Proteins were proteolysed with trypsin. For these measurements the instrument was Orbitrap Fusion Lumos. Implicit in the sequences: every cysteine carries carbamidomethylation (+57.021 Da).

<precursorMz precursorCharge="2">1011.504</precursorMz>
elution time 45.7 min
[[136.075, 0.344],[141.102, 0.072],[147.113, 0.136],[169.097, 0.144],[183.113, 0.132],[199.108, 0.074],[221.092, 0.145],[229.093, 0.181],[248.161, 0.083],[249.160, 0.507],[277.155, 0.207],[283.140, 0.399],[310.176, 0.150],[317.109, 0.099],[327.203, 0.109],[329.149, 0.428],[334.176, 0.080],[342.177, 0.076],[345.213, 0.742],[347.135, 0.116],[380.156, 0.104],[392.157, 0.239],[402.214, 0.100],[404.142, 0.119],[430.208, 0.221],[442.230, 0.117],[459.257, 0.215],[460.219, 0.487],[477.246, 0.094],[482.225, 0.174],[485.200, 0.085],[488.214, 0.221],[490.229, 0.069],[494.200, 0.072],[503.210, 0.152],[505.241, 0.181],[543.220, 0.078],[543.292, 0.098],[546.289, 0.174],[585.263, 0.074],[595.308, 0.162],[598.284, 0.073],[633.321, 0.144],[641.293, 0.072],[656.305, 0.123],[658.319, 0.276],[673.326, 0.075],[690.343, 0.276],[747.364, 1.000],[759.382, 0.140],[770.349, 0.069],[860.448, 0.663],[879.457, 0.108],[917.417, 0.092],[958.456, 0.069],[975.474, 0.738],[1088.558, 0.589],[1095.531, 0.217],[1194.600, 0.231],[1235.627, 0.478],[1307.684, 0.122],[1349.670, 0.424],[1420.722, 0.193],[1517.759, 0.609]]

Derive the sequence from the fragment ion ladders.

In neutral form, the 2+ precursor at m/z 1011.504 has a mass of 2020.993 Da.

Reading the y ions from the C-terminus, with water plus a proton (19.018) as the start:
y1 147.113: +128.095 = K
y2 248.161: +101.048 = T
y3 345.213: +97.052 = P
y4 459.257: +114.044 = N
y5 546.289: +87.032 = S
y6 633.321: +87.032 = S
y7 690.343: +57.022 = G
y8 747.364: +57.021 = G
y9 860.448: +113.084 = L/I
y10 975.474: +115.026 = D
y11 1088.558: +113.084 = L/I
y12 1235.627: +147.069 = F
y13 1349.670: +114.043 = N
y15 1517.759: +168.089 = a mass that would fit A + P
Last y -> MH+ (whole peptide): 504.24 = a gap (residues unknown)

b ions, from the N-terminus, starting at a proton (1.007):
b2 277.155: +276.148 = a mass that would fit L/I + Y
b3 334.176: +57.021 = G
b5 505.241: +171.065 = a mass that would fit G + N
b7 673.326: +168.085 = a mass that would fit A + P

Partial sequence: [276.148]G[171.065][168.085]NFLDLGGSSNPTK. Mass does not tell L from I, so L stands for either.

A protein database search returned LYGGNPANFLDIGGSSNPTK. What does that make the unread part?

LY accounts for the 276.148 gap (calc. 276.147).
GN accounts for the 171.065 gap (calc. 171.064).
PA accounts for the 168.085 gap (calc. 168.090).
Peptide mass: 2020.985 Da (calculated).

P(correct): 99%
What each peak is: y8 (747.364); y3 (345.213); y10 (975.474); y9 (860.448); y15 (1517.759); y11 (1088.558); a2 (249.160); y12 (1235.627); y13 (1349.670); int NPA (283.140); imm(Y) (136.075); y7 (690.343); int PANFLD (658.319); int YGGN (392.157); int PANF (430.208); b5-NH3 (488.214); y4 (459.257); b2 (277.155); int GGN (229.093); b5 (505.241); y5 (546.289); int YG (221.092); int PA (169.097); y6 (633.321); y15 2+ (759.382); y1 (147.113); b7-NH3 (656.305); y4-NH3 (442.230); y3-H2O (327.203); int PANFL (543.292); a5 (477.246); b9-NH3 (917.417); y2 (248.161); b3 (334.176); b7 (673.326); b6-NH3 (585.263); int PT (199.108); int PA-CO (141.102); b8-NH3 (770.349); y10-NH3 (958.456); int NFLD (490.229)
Probable co-eluting peptide: VSSNDVLIVSEGQVIGDYK, 2+, precursor 1011.52. Ions: y2 (310.176); y4 (482.225); b5 (503.210); y5 (595.308); y8 (879.457); y10 (1095.531); y11 (1194.600); y12 (1307.684)